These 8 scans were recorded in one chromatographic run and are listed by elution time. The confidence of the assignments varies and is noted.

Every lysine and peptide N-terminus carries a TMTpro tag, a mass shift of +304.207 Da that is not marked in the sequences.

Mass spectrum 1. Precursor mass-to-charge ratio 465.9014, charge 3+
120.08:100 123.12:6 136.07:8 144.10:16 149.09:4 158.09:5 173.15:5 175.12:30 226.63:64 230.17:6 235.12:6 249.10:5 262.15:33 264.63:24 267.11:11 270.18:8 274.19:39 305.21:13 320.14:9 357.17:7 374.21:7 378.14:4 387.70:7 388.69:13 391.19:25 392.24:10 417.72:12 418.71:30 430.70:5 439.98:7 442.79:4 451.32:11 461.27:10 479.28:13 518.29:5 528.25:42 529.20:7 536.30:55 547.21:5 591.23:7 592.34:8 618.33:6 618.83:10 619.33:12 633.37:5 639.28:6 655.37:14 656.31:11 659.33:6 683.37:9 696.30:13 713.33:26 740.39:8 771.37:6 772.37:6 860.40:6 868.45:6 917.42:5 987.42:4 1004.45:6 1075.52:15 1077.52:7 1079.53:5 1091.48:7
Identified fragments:
- Imm-F, 120.08
- y1-NH3, 158.09
- y1, 175.12
- internal HE-H2O, 249.10
- y2, 262.15
- y4^2, 264.63
- internal HE, 267.11
- cleaved tag, 305.21
- y5-NH3^2, 320.14
- y6^2, 357.17
- y3, 391.19
- b1, 392.24
- y7^2, 430.70
- b2-H2O, 461.27
- b2, 479.28
- b3-H2O, 518.29
- y4, 528.25
- b3, 536.30
- y5-NH3, 639.28
- a4, 655.37
- y5, 656.31
- b4, 683.37
- y6-NH3, 696.30
- y6, 713.33
- b5, 740.39
- y7, 860.40
- b6, 868.45
- y8, 917.42
- y9-NH3, 987.42
- y9, 1004.45
Match: SSGFGQHESR
Certainty: 0.99

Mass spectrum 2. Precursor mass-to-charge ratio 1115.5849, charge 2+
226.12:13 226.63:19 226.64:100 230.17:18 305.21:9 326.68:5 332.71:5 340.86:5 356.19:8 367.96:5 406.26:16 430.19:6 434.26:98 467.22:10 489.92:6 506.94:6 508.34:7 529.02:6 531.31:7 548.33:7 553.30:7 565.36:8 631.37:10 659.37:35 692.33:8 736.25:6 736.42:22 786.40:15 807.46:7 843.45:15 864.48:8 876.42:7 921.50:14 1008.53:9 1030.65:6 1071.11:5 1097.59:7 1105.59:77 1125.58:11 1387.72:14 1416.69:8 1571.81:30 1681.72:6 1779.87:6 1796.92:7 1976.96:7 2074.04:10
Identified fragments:
- internal PQ, 226.12
- cleaved tag, 305.21
- a1, 406.26
- b1, 434.26
- internal PQPSG, 467.22
- y2, 508.34
- b2, 531.31
- y3-NH3, 548.33
- y11^2, 553.30
- y3, 565.36
- a3, 631.37
- b3, 659.37
- y6, 736.42
- y16^2, 786.40
- y7, 807.46
- b5, 843.45
- y8, 864.48
- y9, 921.50
- y10, 1008.53
- a8, 1097.59
- y11, 1105.59
- b8, 1125.58
- y14, 1387.72
- y16, 1571.81
- y18, 1796.92
Match: EPQPSGPQPSGGAGGGGGK
Certainty: 0.99

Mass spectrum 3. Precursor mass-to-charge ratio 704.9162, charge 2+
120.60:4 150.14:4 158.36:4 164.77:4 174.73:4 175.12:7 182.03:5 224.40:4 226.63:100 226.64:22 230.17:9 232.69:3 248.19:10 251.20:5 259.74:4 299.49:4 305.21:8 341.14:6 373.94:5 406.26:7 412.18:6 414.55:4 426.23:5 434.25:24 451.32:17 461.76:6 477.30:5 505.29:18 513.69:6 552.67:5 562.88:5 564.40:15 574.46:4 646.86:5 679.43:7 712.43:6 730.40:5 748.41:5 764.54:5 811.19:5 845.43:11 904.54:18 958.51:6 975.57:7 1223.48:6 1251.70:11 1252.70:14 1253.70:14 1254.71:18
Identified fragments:
- cleaved tag, 305.21
- internal PQD, 341.14
- a1, 406.26
- internal APQD, 412.18
- b1, 434.25
- y1, 451.32
- a2, 477.30
- b2, 505.29
- y2, 564.40
- y3, 679.43
- b4, 730.40
- b5, 845.43
- y5, 904.54
- b6, 958.51
- y6, 975.57
Match: EAPQDIK
Certainty: 0.85
Not ruled out: something unlisted - 0.15

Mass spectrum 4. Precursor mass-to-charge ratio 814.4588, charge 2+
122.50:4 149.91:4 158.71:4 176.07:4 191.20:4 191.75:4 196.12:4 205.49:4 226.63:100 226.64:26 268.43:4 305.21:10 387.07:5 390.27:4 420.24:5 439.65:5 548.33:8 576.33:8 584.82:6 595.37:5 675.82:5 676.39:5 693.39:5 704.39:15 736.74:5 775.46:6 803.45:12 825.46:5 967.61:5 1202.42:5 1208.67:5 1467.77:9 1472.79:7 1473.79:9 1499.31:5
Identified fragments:
- cleaved tag, 305.21
- b1, 420.24
- a3, 548.33
- b3, 576.33
- y3, 595.37
- a4, 676.39
- b4, 704.39
- a5, 775.46
- b5, 803.45
- y5, 825.46
- y9, 1208.67
Match: DGVQVTESGK
Certainty: 0.90

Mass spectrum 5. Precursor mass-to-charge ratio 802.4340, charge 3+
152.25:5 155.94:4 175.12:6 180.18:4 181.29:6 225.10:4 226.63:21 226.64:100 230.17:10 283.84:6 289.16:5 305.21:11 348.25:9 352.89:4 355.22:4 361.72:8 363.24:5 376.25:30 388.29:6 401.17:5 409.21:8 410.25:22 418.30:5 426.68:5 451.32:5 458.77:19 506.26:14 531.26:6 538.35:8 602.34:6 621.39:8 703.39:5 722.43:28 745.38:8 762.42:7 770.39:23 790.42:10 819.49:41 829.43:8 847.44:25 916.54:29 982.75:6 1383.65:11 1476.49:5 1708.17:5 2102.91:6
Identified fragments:
- cleaved tag, 305.21
- a1, 348.25
- y4^2, 361.72
- b1, 376.25
- internal PPVD, 409.21
- y5^2, 410.25
- y1, 451.32
- y6^2, 458.77
- internal PPPVD, 506.26
- y2, 538.35
- b3, 602.34
- b4, 703.39
- y4, 722.43
- b12^2, 745.38
- a5, 762.42
- b5, 790.42
- y5, 819.49
- b6-H2O, 829.43
- b6, 847.44
- y6, 916.54
Match: APETSGPPPVDHPPPSSK
Certainty: 0.99

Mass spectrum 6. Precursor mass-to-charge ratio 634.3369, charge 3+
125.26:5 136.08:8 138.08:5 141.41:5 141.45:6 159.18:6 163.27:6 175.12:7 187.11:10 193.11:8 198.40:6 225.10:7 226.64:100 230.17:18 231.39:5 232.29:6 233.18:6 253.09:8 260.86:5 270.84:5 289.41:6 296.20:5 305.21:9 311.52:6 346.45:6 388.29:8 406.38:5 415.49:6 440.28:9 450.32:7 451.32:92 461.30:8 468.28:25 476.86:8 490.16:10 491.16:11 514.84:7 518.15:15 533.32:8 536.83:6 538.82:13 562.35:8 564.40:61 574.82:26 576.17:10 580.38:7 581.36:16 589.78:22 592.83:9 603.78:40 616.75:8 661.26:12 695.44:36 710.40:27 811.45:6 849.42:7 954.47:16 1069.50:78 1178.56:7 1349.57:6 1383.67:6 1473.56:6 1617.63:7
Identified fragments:
- Imm-Y, 136.08
- internal DH-CO, 225.10
- internal DH, 253.09
- cleaved tag, 305.21
- a1, 440.28
- y1, 451.32
- b1, 468.28
- y2, 564.40
- b2, 581.36
- b7^2, 603.78
- y3, 695.44
- b3, 710.40
- b5, 954.47
- b6, 1069.50
Match: YLEEDDHMIK
Certainty: 0.95

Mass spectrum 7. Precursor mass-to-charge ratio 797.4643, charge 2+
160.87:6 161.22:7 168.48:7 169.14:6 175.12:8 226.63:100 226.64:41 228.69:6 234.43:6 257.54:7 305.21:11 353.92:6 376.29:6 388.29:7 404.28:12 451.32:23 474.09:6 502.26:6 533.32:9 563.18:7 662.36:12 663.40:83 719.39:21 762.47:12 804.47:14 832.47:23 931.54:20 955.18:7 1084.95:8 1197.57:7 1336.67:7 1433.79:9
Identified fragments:
- cleaved tag, 305.21
- a1, 376.29
- b1, 404.28
- y1, 451.32
- b2, 533.32
- b3, 662.36
- y3, 663.40
- b4, 719.39
- y4, 762.47
- a5, 804.47
- b5, 832.47
- b6, 931.54
Match: VEEGIVPDK
Certainty: 0.99

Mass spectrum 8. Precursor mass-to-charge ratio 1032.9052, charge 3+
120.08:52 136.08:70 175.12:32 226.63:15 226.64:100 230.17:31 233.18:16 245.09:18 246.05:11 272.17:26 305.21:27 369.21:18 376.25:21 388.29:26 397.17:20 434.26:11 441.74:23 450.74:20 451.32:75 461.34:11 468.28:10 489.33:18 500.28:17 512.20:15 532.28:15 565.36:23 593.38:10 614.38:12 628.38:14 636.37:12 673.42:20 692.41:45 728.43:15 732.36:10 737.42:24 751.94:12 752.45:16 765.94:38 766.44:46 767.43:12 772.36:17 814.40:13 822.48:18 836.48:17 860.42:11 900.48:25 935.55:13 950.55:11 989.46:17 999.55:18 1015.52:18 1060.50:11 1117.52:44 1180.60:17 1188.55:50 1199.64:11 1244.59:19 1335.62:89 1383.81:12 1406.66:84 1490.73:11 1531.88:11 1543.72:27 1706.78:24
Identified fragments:
- Imm-F, 120.08
- cleaved tag, 305.21
- y1, 451.32
- y2, 565.36
- b5^2, 628.38
- b6^2, 692.41
- b7^2, 765.94
- y4, 766.44
- b8^2, 822.48
- y6, 950.55
- y17^2, 1180.60
- b6, 1383.81
Match: KIEFEQFLPMM(+15.99)QAISNNK
Certainty: 0.60
Not ruled out: KIEFEQFLPM(+15.99)MQAISNNK - 0.40

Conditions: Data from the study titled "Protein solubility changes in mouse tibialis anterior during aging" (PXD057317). Sample source (organism): Mus musculus. The study examines age-related changes in protein solubility (the insoluble proteome) in mouse tibialis anterior muscle. Soluble and insoluble tissue fractions from mice of different ages were labelled with 18-plex TMT, pooled, and fractionated before LC-MS/MS. Protease for the digest: trypsin. Fragmentation was carried out by HCD, with Orbitrap Exploris 480 as the instrument.